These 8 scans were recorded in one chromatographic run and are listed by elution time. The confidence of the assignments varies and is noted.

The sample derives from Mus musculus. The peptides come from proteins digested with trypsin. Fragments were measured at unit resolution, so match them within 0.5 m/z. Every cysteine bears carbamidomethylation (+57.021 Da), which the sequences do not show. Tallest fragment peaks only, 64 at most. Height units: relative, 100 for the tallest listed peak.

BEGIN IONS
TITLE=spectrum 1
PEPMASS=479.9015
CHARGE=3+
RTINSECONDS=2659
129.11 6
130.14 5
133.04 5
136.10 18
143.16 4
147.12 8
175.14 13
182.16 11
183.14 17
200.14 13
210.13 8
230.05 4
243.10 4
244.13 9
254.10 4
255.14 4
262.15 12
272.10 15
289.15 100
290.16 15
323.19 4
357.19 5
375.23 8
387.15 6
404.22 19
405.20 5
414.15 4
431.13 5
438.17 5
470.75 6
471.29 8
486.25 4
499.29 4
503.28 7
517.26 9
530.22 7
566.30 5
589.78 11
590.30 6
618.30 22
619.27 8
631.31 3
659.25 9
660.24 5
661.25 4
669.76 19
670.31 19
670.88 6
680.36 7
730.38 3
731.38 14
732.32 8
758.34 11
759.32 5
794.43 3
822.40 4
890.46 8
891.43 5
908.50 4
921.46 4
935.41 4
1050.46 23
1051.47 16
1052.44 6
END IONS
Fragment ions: imm. Y at 136.10; y1 at 175.14; y2-NH3 at 272.10; y2 at 289.15; b3-NH3 at 357.19; y3-NH3 at 387.15; y3 at 404.22; y4-H2O at 499.29; y4 at 517.26; b4 at 530.22; b9-H2O++ at 566.30; y9++ at 589.78; y10++ at 670.31; y5 at 680.36; b6 at 758.34; b6 isotope at 759.32; y7-H2O at 890.46; y7 at 908.50; b7 at 921.46
Matches:
- VCNRVEYLN(+0.98)NR (prob. 0.90)
- VCNRVEYLNN(+0.98)R (prob. 0.05)
Localization is not certain.
Molecular formula: C59H96N20O20S
Error: -0.3 ppm
Matched intensity: 43%
From protein: Plasminogen (Plg, P20918)
Location: 730-740
Organism: Mus musculus

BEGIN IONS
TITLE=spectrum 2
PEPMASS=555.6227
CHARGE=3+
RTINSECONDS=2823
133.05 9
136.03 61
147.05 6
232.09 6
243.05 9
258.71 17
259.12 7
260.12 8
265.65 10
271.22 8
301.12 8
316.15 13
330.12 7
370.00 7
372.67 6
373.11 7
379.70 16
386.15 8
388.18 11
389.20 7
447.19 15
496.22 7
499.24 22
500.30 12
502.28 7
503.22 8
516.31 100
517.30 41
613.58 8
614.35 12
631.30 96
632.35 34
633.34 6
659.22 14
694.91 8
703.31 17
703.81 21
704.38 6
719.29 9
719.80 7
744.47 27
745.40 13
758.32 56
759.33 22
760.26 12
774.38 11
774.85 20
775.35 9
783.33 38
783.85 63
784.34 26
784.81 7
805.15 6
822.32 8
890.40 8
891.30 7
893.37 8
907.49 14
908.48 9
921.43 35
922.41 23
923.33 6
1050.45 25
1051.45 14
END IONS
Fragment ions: imm. Y at 136.03; y1 at 147.05; a2 at 232.09; y4++ at 258.71; b2 at 260.12; b4++ at 265.65; y5++ at 316.15; y6++ at 372.67; b6++ at 379.70; y4-NH3 at 499.24; a4 at 502.28; y4 at 516.31; y4 isotope at 517.30; y5-NH3 at 614.35; y5 at 631.30; y11++ at 703.81; y6 at 744.47; y6 isotope at 745.40; b6 at 758.32; b6 isotope at 759.33; y12-H2O++ at 774.38; y12++ at 783.85; y7 at 907.49; y7 isotope at 908.48; b7 at 921.43; b7 isotope at 922.41
Matches:
- VCNRVEYLN(+0.98)NRVK (prob. 0.80)
- VCNRVEYLNN(+0.98)RVK (prob. 0.10)
- VCNRVEYLNNR(+0.98)VK (prob. 0.05)
Localization is not certain.
From protein: Plasminogen (Plg, P20918)
Location: 730-742
Organism: Mus musculus

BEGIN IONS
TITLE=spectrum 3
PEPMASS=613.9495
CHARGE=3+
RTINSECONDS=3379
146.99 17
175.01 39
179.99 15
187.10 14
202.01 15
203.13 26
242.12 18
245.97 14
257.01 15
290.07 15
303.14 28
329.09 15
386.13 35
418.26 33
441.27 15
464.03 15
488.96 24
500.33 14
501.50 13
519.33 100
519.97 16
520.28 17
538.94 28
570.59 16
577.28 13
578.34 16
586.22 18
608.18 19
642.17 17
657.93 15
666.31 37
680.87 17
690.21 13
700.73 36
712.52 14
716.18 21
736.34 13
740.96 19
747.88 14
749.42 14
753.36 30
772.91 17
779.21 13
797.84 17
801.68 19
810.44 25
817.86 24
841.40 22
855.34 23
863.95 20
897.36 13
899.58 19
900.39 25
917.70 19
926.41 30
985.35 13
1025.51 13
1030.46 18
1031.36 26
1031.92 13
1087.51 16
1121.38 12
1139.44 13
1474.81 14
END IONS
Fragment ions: y1 at 146.99; a2 at 175.01; b2 at 203.13; y2 at 303.14; y3 at 418.26; y4 at 519.33; y14+++ at 570.59; precursor-H2O+++ at 608.18; y5 at 666.31; y6-NH3 at 736.34; y6 at 753.36; y7 at 810.44; y14++ at 855.34; b7-H2O at 897.36; b8 at 1030.46; b9 at 1087.51; y12 at 1474.81
Matches:
- MAYREYTDGSFTN(+0.98)RK (prob. 0.85)
- MAYREYTDGSFTNR(+0.98)K (prob. 0.15)
Localization is not certain.
Molecular formula: C79H118N22O27S
Error: +0.5 ppm
Matched intensity: 36%
From protein: Ceruloplasmin (Cp, Q61147)
Location: 422-436
Organism: Mus musculus

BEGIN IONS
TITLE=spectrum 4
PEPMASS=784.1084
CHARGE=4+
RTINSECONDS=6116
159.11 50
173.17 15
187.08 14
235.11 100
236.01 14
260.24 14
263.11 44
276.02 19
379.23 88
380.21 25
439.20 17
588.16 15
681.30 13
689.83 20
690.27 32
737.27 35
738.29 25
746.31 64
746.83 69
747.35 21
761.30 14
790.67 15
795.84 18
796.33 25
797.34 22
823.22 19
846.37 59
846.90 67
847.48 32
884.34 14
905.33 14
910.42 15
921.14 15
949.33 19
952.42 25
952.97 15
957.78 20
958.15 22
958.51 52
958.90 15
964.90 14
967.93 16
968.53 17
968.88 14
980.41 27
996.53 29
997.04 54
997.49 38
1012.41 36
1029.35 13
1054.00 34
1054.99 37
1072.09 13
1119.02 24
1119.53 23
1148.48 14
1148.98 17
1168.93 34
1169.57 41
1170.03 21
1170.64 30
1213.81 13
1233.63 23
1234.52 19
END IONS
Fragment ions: imm. W at 159.11; a2 at 235.11; b2 at 263.11; y3 at 379.23; y3 isotope at 380.21; y12++ at 689.83; y7 at 737.27; y13++ at 746.83; y14++ at 796.33; y15++ at 846.90; y17++ at 967.93; y9 at 980.41; y18++ at 996.53; y26+++ at 1012.41; y19++ at 1054.00; y20++ at 1119.02; y10-NH3 at 1119.53; y21++ at 1168.93
Matches:
- VYCDMKTEN(+0.98)GGWTVIQNRQDGSVDFGR (prob. 0.60)
- VYCDMKTENGGWTVIQN(+0.98)RQDGSVDFGR (prob. 0.15)
- VYCDMKTENGGWTVIQ(+0.98)NRQDGSVDFGR (prob. 0.05)
Localization is not certain.
From protein: Fibrinogen beta chain (Fgb, Q8K0E8)
Location: 258-284
Organism: Mus musculus

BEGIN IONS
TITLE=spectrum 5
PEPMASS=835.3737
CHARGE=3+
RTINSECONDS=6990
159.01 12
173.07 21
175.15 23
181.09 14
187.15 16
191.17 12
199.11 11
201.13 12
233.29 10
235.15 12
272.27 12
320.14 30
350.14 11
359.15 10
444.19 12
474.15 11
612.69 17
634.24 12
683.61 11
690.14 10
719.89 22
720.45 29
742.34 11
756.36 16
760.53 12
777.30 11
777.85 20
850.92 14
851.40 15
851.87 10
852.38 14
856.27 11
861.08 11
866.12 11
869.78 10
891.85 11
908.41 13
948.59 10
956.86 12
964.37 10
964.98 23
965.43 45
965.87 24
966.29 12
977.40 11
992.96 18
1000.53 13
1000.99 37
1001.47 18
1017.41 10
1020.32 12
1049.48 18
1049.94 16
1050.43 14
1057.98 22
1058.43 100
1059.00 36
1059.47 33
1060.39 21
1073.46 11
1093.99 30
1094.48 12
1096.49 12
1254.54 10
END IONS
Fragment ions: b2 at 173.07; y1 at 175.15; b3 at 320.14; y3 at 444.19; b7 at 690.14; y12++ at 719.89; y13++ at 777.30; y14++ at 850.92; y16++ at 965.43; y17++ at 1000.53
Matches:
- GDFANANNFDN(+0.98)TYGQVSEDLRR (prob. 0.55)
- GDFANANNFDNTYGQ(+0.98)VSEDLRR (prob. 0.40)
Localization is not certain.
From protein: Fibrinogen alpha chain (Fga, E9PV24)
Location: 116-137
Organism: Mus musculus

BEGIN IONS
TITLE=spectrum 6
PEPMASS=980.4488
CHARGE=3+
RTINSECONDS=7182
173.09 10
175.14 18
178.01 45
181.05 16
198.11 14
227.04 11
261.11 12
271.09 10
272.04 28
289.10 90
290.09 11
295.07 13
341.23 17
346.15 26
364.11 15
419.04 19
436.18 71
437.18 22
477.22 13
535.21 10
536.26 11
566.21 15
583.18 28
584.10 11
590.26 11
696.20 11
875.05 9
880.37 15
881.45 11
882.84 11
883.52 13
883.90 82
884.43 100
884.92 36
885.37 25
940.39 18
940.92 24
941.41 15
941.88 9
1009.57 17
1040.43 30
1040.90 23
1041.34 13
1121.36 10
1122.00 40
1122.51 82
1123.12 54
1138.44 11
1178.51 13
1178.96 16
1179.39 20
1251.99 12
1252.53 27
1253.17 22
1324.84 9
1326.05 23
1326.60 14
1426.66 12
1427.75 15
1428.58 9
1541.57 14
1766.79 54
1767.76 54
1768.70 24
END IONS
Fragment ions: y1 at 175.14; a2 at 261.11; b2-H2O or y2-NH3 at 271.09; b2-NH3 at 272.04; b2 at 289.10; b3 at 436.18; b3 isotope at 437.18; y4 at 535.21; b4-NH3 at 566.21; b4 at 583.18; b4 isotope at 584.10; b5 at 696.20; y14-H2O++ at 875.05; y7 at 880.37; y14++ at 883.90; y15++ at 940.92; y8 at 1009.57; y17++ at 1040.43; y18++ at 1122.51; y9 at 1138.44; y19++ at 1178.96; y20++ at 1251.99; b21++ or y21++ at 1326.05; y11 at 1426.66; y12 at 1541.57; y14 at 1766.79; y14 isotope at 1767.76
Matches:
- CQFFIYSLLPQDCKEEGCKCSLR with an M+1 precursor (prob. 0.95)
Molecular formula: C126H196N34O39S4
Matched intensity: 51%
From protein: Plasma kallikrein (Klkb1, P26262)
Location: 328-350
Organism: Mus musculus

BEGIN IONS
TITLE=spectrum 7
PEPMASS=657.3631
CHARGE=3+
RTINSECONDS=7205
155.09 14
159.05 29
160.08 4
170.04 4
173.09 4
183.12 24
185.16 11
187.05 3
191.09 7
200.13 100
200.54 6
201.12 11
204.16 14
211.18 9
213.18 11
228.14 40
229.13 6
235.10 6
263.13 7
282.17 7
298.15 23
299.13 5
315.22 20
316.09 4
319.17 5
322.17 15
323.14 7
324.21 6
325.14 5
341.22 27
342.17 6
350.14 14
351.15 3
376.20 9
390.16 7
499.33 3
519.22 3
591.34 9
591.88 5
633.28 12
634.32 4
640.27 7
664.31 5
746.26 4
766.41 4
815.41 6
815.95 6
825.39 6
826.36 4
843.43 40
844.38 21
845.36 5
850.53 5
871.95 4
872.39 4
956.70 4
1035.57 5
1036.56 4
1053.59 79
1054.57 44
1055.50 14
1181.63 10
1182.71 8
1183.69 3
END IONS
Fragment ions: imm. W at 159.05; a2 at 200.13; y2 at 204.16; b2-NH3 at 211.18; b2 at 228.14; y3 at 319.17; b3 at 341.22; y4 at 390.16; y5 at 519.22; y11++ at 591.34; y6 at 633.28; y6 isotope at 634.32; y7 at 746.26; y14++ at 815.41; y8-H2O at 825.39; y8 at 843.43; y8 isotope at 844.38; y15++ at 871.95; y10-H2O at 1035.57; y10 at 1053.59; y10 isotope at 1054.57; y11 at 1181.63; y11 isotope at 1182.71
Matches:
- NLIVYWKPLPINEAN(+0.98)GK (prob. 0.99)
Molecular formula: C93H144N22O25
Error: +0.1 ppm
Matched intensity: 61%
From protein: Leukemia inhibitory factor receptor (Lifr, P42703)
Location: 546-562
Organism: Mus musculus

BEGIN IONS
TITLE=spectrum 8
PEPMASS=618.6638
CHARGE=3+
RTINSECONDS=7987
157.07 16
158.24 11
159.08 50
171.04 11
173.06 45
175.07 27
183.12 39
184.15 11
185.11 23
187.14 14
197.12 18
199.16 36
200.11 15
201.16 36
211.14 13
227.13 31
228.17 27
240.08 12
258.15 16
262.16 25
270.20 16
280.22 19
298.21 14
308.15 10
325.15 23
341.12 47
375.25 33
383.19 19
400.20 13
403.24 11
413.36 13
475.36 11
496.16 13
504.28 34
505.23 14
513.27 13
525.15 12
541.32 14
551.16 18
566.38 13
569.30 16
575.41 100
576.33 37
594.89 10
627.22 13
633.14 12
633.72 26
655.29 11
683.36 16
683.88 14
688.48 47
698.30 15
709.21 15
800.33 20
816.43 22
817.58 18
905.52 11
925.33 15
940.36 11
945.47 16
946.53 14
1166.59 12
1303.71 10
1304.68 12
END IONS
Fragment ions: y1-H2O at 157.07; imm. W at 159.08; y1 at 175.07; a2 at 199.16; b2 at 227.13; y2 at 262.16; b3 at 341.12; y3 at 375.25; y4 at 504.28; y4 isotope at 505.23; y9++ at 566.38; y5 at 575.41; y5 isotope at 576.33; y10++ at 594.89; y6 at 688.48; y7 at 816.43; y8 at 945.47; b10 at 1166.59; y11 at 1303.71
Matches:
- ILNPLN(+0.98)GWEQLAELSR (prob. 0.95)
Molecular formula: C83H132N22O26
Error: +0.7 ppm
Matched intensity: 44%
From protein: Napsin-A (Napsa, O09043)
Location: 37-52
Organism: Mus musculus